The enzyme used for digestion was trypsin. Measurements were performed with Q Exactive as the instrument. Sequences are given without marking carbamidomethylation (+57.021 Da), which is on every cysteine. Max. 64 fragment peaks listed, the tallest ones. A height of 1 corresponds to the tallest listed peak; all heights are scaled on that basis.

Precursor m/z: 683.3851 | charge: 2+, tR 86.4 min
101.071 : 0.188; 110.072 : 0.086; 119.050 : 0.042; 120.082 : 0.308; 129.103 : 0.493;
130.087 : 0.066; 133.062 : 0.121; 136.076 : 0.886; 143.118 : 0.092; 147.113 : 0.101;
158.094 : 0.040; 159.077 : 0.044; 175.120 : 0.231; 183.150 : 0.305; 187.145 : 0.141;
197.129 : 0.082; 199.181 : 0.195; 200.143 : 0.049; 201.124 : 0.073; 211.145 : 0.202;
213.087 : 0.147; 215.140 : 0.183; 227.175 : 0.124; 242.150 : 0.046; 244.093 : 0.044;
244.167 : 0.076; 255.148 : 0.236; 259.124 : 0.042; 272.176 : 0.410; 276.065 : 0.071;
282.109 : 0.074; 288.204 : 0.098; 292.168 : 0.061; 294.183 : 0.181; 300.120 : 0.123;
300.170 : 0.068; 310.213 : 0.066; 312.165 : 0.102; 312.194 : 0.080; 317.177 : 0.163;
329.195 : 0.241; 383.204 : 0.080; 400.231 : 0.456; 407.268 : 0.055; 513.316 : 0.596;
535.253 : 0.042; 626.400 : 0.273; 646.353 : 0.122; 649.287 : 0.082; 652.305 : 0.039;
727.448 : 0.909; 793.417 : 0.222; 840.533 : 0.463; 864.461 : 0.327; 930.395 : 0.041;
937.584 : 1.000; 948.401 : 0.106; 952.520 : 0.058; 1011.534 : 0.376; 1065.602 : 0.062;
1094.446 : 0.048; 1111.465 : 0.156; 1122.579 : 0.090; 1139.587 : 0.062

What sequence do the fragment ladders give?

The precursor's neutral mass is 1364.756 Da, given m/z 683.3851 and charge 2+.

y ions: C-terminus first, starting mass water plus a proton (19.018):
y1 175.120: +156.102 = R
y2 288.204: +113.084 = L/I
y ion 646.353: +358.149 = an unresolved gap
y ion 793.417: +147.064 = F
y ion 864.461: +71.044 = A
y ion 1011.534: +147.073 = F
y ion 1139.587: +128.053 = Q
From: last y ion; to: whole peptide (MH+); difference: 226.18 = perhaps L/I + L/I

These singly charged ions give only part of the sequence: [226.18 Da]QFAF[358.149 Da]LR. Each L may be isoleucine.

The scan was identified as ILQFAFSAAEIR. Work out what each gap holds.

226.18 = IL (calculated 226.168)
358.149 = SAAE (calculated 358.149)
Whole peptide: calculated 1364.745 Da, measured 1364.756.

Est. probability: 0.99
Labelled peaks: y1 +R 175.120, y2 +I 288.204, y6 646.353, y7 +F 793.417, y8 +A 864.461, y9 +F 1011.534, y10 +Q 1139.587, b2 +IL 227.175, y1-NH3 158.094, a2 199.181, imm. Q 101.071, imm. F 120.082
Probably co-isolated: YKQDNPDSYPLTILAGPR/3 at m/z 683.36, with b2 292.168, y3 329.195, y4 400.231, y5 513.316, b4 535.253, y6 626.400, y7 727.448, y8 840.533, y9 937.584